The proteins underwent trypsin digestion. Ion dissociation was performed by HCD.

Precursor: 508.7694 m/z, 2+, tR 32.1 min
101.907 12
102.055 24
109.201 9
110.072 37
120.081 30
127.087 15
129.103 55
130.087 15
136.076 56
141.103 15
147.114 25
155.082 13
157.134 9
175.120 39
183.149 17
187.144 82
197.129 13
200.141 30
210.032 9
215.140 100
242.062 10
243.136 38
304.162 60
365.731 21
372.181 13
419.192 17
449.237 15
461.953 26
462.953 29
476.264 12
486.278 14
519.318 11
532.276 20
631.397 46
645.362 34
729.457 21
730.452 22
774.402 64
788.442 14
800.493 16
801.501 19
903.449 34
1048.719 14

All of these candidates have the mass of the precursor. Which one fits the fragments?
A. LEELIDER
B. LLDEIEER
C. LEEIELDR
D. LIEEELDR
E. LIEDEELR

A: LEELIDER. b and y ions matched in the spectrum: 9 for A, 3 for B, 7 for C, 3 for D and 2 for E.

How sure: secure
Fragment ions: E immonium at 102.055, y1 at 175.120, a2 at 215.140, b2 at 243.136, y2 at 304.162, b3 at 372.181, y3 at 419.192, y4 at 532.276, y5 at 645.362, y6 at 774.402, y7 at 903.449